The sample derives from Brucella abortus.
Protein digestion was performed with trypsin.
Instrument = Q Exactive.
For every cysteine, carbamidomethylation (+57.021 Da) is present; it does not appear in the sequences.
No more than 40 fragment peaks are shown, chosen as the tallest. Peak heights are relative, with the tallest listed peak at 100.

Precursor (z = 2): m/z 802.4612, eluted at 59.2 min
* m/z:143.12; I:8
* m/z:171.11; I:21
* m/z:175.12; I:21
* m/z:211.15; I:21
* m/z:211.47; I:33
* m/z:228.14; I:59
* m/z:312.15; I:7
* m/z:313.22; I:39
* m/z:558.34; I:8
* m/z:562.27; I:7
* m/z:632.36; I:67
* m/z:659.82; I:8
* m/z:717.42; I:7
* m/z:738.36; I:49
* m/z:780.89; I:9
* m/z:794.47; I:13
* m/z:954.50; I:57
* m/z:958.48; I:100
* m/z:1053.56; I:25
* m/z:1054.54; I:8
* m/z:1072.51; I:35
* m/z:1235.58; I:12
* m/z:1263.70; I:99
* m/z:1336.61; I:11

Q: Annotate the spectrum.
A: 175.12 y1; 558.34 y5; 794.47 y7; 954.50 y8; 1053.56 y9; 1263.70 y11; 632.36 y11²⁺; 171.11 b2; 228.14 b3; 143.12 a2; 211.15 int. LP

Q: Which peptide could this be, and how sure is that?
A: VAGLPLVCHVVNAVR
Est. probability: 99%

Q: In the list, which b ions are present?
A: b2 and b3.

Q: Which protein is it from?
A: Bifunctional protein GlmU (glmU, Q577Y2), residues 30 to 44.

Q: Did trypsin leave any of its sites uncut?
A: It has none.